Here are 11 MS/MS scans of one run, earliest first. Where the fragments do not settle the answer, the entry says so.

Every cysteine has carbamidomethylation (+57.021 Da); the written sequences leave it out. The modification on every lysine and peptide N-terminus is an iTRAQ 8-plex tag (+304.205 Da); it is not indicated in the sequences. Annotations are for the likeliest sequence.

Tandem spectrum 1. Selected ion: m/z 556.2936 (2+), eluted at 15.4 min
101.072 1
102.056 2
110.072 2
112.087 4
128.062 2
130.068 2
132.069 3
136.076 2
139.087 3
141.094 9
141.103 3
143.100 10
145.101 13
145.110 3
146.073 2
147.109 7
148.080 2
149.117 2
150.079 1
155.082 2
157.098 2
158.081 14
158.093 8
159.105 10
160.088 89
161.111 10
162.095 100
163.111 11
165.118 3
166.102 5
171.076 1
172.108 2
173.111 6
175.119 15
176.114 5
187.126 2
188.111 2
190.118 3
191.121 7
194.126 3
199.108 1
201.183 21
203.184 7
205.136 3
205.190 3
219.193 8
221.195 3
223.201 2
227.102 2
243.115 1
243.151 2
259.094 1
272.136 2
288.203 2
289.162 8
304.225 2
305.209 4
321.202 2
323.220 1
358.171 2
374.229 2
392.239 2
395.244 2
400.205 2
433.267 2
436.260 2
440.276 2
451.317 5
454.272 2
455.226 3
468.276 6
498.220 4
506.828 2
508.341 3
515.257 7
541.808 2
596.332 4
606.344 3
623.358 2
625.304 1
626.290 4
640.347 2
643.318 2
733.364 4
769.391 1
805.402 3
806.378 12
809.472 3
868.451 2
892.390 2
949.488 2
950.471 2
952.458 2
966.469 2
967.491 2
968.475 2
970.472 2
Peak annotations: 175.119 (y1), 289.162 (y3), 515.257 (y5), 643.318 (y6), 468.276 (b1), 596.332 (b2), 158.093 (y1-NH3), 272.136 (y3-NH3), 625.304 (y6-H2O), 626.290 (y6-NH3), 805.402 (b4-NH3), 101.072 (Q immonium), 102.056 (E immonium), 112.087 (R-NH3 immonium), 136.076 (Y immonium)
Proposed peptide: YQPEGGR via the M+1 peak - 50%

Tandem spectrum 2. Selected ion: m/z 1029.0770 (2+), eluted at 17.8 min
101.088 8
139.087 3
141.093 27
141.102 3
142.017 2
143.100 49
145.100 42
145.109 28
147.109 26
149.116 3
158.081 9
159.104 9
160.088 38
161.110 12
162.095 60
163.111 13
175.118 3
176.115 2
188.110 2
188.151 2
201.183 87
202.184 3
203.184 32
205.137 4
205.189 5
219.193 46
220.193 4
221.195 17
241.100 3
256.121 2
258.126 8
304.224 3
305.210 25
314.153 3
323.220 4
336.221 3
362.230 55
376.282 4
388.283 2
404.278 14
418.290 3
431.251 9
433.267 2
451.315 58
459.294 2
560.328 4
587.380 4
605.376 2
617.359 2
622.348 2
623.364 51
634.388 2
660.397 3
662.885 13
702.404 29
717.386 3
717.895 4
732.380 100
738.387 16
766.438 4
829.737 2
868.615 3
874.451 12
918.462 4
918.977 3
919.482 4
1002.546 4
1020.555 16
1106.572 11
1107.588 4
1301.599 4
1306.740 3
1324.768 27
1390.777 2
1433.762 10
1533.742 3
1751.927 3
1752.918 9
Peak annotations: 451.315 (y1), 623.364 (y3), 738.387 (y4), 1324.768 (y7), 662.885 (y7++), 362.230 (b1), 459.294 (b2), 560.328 (b3), 617.359 (b4), 732.380 (b5), 1433.762 (b9), 717.386 (b9++), 1306.740 (y7-H2O), 587.380 (int PGK), 702.404 (int DPGK), 874.451 (int PGKN(+0.98)GD), 305.210 (tag ion)
Proposed peptide: GPTGDPGKN(+0.98)GDK via the M+1 peak - 90%
Theoretical neutral mass: 2055.1365 Da | Taxon: Homo sapiens | Order taken from the database: P6-K8, G10-D11

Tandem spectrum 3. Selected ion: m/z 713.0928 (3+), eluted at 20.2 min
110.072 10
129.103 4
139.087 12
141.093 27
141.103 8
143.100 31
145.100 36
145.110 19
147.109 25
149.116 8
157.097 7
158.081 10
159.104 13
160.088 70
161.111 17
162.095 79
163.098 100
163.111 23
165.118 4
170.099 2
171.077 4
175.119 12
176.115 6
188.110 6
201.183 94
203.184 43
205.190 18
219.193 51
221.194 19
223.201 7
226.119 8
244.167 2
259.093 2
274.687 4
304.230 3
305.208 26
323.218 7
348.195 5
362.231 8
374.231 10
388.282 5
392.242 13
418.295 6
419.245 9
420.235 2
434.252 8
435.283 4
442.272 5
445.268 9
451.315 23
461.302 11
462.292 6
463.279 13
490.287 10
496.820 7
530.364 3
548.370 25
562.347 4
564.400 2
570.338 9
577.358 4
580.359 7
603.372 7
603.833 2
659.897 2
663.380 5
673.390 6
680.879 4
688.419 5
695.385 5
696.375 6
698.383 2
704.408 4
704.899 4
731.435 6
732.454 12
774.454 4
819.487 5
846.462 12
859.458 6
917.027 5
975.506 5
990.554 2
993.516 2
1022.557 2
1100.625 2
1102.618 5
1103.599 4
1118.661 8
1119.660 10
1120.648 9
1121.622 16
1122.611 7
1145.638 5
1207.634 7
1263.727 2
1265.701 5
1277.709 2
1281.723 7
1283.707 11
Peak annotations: 451.315 (y1), 548.370 (y2), 274.687 (y2++), 732.454 (y4), 819.487 (y5), 1145.638 (y8), 392.242 (b1), 463.279 (b2), 496.820 (b4++), 659.897 (b7++), 445.268 (b2-H2O), 435.283 (a2), 305.208 (tag ion)
Proposed peptide: SAPKPQTSPSPK - 80%

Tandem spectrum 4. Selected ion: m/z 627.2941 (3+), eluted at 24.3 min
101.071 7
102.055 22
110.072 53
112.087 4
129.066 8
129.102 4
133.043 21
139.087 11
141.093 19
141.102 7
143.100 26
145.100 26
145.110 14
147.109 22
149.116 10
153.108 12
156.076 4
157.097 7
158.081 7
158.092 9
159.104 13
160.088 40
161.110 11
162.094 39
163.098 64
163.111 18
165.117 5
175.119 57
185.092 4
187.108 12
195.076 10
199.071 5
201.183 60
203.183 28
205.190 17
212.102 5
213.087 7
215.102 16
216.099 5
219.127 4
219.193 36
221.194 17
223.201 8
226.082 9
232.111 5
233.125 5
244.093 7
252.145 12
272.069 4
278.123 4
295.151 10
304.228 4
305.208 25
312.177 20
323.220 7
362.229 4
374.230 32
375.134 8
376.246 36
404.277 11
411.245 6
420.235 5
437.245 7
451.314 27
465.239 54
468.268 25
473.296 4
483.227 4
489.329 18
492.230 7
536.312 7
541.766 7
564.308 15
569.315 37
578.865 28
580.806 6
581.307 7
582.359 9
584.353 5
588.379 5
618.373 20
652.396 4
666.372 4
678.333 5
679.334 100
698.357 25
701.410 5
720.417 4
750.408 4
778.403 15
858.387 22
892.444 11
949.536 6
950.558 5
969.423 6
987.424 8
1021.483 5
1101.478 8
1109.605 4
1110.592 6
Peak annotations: 175.119 (y1), 312.177 (y2), 411.245 (y3), 468.268 (y4), 569.315 (y5), 698.357 (y6), 858.387 (y7), 987.424 (y8), 1101.478 (y9), 465.239 (b1), 564.308 (b2), 679.334 (b3), 778.403 (b4), 892.444 (b5), 1021.483 (b6), 158.092 (y1-NH3), 295.151 (y2-NH3), 969.423 (y8-H2O), 437.245 (a1), 536.312 (a2), 750.408 (a4), 102.055 (E immonium), 110.072 (H immonium), 112.087 (R-NH3 immonium), 133.043 (C(cam) immonium)
Proposed peptide: CVDVNECETGVHR via the M+1 peak - 99%
Theoretical neutral mass: 1877.8667 Da | Taxon: Homo sapiens | Order taken from the database: none

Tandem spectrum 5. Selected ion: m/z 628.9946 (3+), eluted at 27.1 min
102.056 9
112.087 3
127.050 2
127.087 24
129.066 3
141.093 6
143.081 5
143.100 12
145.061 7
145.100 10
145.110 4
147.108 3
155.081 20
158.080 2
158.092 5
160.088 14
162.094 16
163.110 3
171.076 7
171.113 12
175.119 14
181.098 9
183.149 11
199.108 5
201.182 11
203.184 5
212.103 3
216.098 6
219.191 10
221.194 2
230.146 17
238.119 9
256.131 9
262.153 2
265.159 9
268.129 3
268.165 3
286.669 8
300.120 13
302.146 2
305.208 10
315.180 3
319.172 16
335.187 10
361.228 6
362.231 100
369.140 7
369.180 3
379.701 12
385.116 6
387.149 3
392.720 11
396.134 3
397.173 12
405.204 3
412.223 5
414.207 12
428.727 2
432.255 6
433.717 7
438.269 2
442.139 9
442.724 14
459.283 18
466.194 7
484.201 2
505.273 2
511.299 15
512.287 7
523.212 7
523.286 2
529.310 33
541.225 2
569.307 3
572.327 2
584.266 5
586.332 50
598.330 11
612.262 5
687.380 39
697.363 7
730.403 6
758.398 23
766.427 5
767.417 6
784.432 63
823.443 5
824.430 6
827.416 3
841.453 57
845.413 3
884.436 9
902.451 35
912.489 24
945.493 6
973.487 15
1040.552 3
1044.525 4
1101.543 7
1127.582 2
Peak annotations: 175.119 (y1), 262.153 (y2), 319.172 (y3), 160.088 (y3++), 432.255 (y4), 529.310 (y5), 265.159 (y5++), 586.332 (y6), 687.380 (y7), 784.432 (y8), 392.720 (y8++), 841.453 (y9), 912.489 (y10), 1040.552 (y12), 1127.582 (y13), 362.231 (b1), 459.283 (b2), 572.327 (b3), 758.398 (b5), 902.451 (b7), 973.487 (b8), 1044.525 (b9), 1101.543 (b10), 158.092 (y1-NH3), 302.146 (y3-NH3), 511.299 (y5-H2O), 512.287 (y5-NH3), 569.307 (y6-NH3), 335.187 (y7-H2O++), 766.427 (y8-H2O), 823.443 (y9-H2O), 824.430 (y9-NH3), 412.223 (y9-H2O++), 827.416 (b6-H2O), 884.436 (b7-H2O), 730.403 (a5), 945.493 (a8), 127.050 (int SG-H2O), 127.087 (int GP-CO), 129.066 (int GA), 143.081 (int AA), 145.061 (int SG), 155.081 (int GP), 171.076 (int P(+15.99)G), 171.113 (int IG), 181.098 (int PT-H2O), 199.108 (int PT), 216.098 (int SGA), 238.119 (int GPT-H2O), 256.131 (int GPT), 268.129 (int PP(+15.99)G), 268.165 (int GPI), 300.120 (int P(+15.99)GE), 387.149 (int P(+15.99)GES), 397.173 (int PP(+15.99)GE), 484.201 (int PP(+15.99)GES), 523.286 (int PTGPIG), 541.225 (int PP(+15.99)GESG), 102.056 (E immonium), 112.087 (R-NH3 immonium)
Proposed peptide: GPP(+15.99)GESGAAGPTGPIGSR - 90%
Theoretical neutral mass: 1883.9644 Da | Mass error: -1.3 ppm | Taxon: Homo sapiens | Order taken from the database: G4-E5

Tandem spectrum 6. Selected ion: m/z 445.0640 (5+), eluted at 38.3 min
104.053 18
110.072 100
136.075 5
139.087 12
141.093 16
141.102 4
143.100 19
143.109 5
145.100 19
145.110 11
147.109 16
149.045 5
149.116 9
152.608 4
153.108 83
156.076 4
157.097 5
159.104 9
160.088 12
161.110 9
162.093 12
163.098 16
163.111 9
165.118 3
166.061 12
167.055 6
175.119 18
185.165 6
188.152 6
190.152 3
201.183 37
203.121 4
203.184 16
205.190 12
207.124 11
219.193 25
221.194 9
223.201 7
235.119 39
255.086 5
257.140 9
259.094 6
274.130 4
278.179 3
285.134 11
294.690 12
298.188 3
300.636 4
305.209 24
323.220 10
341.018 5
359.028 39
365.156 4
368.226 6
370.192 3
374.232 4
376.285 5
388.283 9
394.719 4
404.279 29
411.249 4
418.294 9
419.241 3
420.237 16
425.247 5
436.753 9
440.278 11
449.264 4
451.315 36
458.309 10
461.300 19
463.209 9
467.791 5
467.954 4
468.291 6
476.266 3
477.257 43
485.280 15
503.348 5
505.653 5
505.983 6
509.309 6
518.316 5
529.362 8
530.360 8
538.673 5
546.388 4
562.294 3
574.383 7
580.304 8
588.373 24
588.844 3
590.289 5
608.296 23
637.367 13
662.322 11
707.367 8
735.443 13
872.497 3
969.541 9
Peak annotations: 451.315 (y1), 588.373 (y2), 294.690 (y2++), 735.443 (y3), 368.226 (y3++), 872.497 (y4), 436.753 (y4++), 969.541 (y5), 485.280 (y5++), 467.954 (y6+++), 505.653 (y7+++), 538.673 (y8+++), 420.237 (b1), 477.257 (b2), 608.296 (b3), 707.367 (b4), 590.289 (b3-H2O), 449.264 (a2), 580.304 (a3), 104.053 (M immonium), 110.072 (H immonium), 305.209 (tag ion), 468.291 (y6+++ 13C), 505.983 (y7+++ 13C)
Proposed peptide: N(+0.98)GMVLKPHFHK - 99%
Theoretical neutral mass: 2220.2969 Da | Mass error: -6.0 ppm | Taxon: Homo sapiens | Order taken from the database: none

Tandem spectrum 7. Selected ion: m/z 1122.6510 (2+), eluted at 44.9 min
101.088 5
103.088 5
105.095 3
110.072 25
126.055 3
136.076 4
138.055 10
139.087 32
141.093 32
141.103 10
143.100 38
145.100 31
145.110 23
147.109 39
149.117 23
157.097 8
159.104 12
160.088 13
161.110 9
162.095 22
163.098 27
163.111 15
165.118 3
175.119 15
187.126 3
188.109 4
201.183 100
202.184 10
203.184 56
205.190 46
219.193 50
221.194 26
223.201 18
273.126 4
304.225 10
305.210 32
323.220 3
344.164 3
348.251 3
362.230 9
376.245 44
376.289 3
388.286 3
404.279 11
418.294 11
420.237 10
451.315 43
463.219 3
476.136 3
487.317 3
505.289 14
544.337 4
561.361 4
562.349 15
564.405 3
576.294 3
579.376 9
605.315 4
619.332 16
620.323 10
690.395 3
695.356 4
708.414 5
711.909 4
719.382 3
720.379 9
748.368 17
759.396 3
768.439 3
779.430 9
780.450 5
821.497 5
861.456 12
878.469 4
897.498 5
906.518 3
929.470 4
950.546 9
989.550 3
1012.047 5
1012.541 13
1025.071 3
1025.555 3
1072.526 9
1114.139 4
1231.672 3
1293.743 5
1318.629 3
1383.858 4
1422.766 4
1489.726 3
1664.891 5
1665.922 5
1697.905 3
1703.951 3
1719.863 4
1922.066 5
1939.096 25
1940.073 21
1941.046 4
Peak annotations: 451.315 (y1), 579.376 (y2), 708.414 (y3), 821.497 (y4), 950.546 (y5), 376.245 (b1), 505.289 (b2), 619.332 (b3), 748.368 (b4), 861.456 (b5), 1293.743 (b6), 1422.766 (b7), 711.909 (b7++), 768.439 (b8++), 1664.891 (b9), 561.361 (y2-H2O), 562.349 (y2-NH3), 690.395 (y3-H2O), 348.251 (a1), 720.379 (a4), 305.210 (tag ion)
Proposed peptide: AENELKELEQK via the M+1 peak - 99%
Theoretical neutral mass: 2242.2937 Da | Taxon: Homo sapiens | Order taken from the database: none

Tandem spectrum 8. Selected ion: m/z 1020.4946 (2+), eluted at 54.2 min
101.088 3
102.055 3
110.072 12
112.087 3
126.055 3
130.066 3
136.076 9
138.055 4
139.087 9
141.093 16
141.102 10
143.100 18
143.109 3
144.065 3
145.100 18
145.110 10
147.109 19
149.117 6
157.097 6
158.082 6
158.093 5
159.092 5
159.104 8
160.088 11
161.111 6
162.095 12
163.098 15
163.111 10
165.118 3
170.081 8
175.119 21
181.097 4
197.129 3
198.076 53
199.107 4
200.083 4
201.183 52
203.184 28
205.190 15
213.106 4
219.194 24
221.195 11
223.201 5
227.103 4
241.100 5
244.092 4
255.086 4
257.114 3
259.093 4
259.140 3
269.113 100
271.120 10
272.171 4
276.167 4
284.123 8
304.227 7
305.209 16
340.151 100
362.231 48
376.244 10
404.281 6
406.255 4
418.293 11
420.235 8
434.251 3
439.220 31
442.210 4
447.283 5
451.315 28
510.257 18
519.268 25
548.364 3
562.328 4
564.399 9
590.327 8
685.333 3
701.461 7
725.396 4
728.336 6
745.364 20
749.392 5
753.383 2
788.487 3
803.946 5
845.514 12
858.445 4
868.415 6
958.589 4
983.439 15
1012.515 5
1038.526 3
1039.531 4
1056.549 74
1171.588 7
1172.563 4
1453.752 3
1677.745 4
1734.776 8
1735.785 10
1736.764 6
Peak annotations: 175.119 (y1), 276.167 (y2), 519.268 (y4), 745.364 (y6), 858.445 (y7), 1056.549 (y9), 1171.588 (y10), 1677.745 (y14), 362.231 (b1), 590.327 (b3), 753.383 (b4), 868.415 (b5), 983.439 (b6), 158.093 (y1-NH3), 259.140 (y2-NH3), 728.336 (y6-NH3), 1038.526 (y9-H2O), 1039.531 (y9-NH3), 562.328 (a3), 725.396 (a4), 284.123 (int PEG), 102.055 (E immonium), 112.087 (R-NH3 immonium), 136.076 (Y immonium), 159.092 (W immonium)
Proposed peptide: GPMYDDPTLPEGWTR via the M+1 peak - 99%
Theoretical neutral mass: 2037.9773 Da | Taxon: Homo sapiens | Order taken from the database: P2-M3, P7-T8, P10-E11, G12-W13

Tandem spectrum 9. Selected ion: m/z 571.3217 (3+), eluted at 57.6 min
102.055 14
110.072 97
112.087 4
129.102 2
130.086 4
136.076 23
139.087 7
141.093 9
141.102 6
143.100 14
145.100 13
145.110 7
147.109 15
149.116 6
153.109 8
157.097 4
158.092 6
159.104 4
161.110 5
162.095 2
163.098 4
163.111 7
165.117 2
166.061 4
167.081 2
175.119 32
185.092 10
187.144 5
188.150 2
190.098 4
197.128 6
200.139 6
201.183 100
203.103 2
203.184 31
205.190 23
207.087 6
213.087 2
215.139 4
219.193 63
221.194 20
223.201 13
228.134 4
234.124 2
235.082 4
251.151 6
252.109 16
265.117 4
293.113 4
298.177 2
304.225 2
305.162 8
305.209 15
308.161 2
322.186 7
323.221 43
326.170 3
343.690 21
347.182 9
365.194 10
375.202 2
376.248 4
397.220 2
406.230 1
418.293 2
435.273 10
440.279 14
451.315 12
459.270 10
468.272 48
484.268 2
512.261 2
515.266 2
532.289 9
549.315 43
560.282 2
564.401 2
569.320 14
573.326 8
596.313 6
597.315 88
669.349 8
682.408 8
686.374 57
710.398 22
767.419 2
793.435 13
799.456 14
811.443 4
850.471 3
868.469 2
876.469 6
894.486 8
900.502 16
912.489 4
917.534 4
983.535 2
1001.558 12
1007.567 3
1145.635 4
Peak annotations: 175.119 (y1), 322.186 (y2), 435.273 (y3), 549.315 (y4), 686.374 (y5), 343.690 (y5++), 799.456 (y6), 900.502 (y7), 1001.558 (y8), 468.272 (b1), 597.315 (b2), 710.398 (b3), 811.443 (b4), 912.489 (b5), 158.092 (y1-NH3), 305.162 (y2-NH3), 532.289 (y4-NH3), 669.349 (y5-NH3), 983.535 (y8-H2O), 793.435 (b4-H2O), 894.486 (b5-H2O), 1007.567 (b6-H2O), 440.279 (a1), 569.320 (a2), 682.408 (a3), 185.092 (int TT-H2O), 187.144 (int IT-CO), 197.128 (int IT-H2O), 200.139 (int NL-CO), 203.103 (int TT), 215.139 (int IT), 228.134 (int NL), 251.151 (int IH), 252.109 (int HN), 365.194 (int IHN), 375.202 (int NLF), 512.261 (int HNLF), 102.055 (E immonium), 110.072 (H immonium), 112.087 (R-NH3 immonium), 136.076 (Y immonium)
Proposed peptide: YEITTIHNLFR via the M+1 peak - 99%
Theoretical neutral mass: 1709.9408 Da | Taxon: Homo sapiens | Order taken from the database: none

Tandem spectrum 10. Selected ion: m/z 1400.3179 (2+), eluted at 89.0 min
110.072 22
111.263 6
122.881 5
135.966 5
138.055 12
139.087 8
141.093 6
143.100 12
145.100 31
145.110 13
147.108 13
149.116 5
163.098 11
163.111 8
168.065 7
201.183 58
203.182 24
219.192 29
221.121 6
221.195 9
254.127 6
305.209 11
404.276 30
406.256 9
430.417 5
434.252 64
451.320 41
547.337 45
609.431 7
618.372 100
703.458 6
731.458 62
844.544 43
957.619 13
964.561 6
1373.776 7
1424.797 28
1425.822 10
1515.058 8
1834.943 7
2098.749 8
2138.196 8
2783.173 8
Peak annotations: 451.320 (y1), 1424.797 (y7), 434.252 (b1), 547.337 (b2), 618.372 (b3), 731.458 (b4), 844.544 (b5), 957.619 (b6), 1373.776 (b10), 406.256 (a1), 703.458 (a4), 305.209 (tag ion)
Proposed peptide: ELAILLGMLDPAEKDEK via the M+2 peak - 99%
Theoretical neutral mass: 2796.6075 Da | Taxon: Homo sapiens | Order taken from the database: G7-D10, P11-E16

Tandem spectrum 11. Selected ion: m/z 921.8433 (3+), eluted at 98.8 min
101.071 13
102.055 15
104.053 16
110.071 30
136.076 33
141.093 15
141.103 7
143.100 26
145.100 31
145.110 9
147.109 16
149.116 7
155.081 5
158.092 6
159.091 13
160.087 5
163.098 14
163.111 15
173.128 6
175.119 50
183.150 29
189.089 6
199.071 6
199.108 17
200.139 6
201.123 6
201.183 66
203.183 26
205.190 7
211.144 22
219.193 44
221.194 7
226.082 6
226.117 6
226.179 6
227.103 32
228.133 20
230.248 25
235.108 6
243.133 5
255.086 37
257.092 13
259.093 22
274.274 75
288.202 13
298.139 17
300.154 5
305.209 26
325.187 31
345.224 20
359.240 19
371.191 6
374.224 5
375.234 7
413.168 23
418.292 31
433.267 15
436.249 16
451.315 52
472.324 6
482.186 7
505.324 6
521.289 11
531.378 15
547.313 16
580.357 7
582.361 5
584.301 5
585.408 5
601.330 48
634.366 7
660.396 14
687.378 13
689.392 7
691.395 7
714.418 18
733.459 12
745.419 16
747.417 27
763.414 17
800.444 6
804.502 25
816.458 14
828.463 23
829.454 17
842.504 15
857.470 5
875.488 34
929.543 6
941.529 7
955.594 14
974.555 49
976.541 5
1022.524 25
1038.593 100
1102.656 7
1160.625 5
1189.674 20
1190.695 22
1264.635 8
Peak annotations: 175.119 (y1), 288.202 (y2), 359.240 (y3), 472.324 (y4), 585.408 (y5), 842.504 (y7), 955.594 (y8), 1102.656 (y9), 1189.674 (y10), 433.267 (b1), 547.313 (b2), 660.396 (b3), 747.417 (b4), 875.488 (b5), 974.555 (b6), 158.092 (y1-NH3), 857.470 (b5-H2O), 101.071 (Q immonium), 102.055 (E immonium)
Proposed peptide: QNLSQVPEADSVSFLQELLALR via the M+2 peak - 99%
Theoretical neutral mass: 2760.4965 Da | Taxon: Homo sapiens | Order taken from the database: P7-V12, Q16-E17

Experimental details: Derived from Homo sapiens. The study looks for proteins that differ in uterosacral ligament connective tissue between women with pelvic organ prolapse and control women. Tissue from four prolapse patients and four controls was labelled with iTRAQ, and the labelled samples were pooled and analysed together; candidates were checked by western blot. Recorded for this sample: material: uterosacral ligament connective tissue. Enzyme used for proteolysis: trypsin. The peptides were measured on Q Exactive.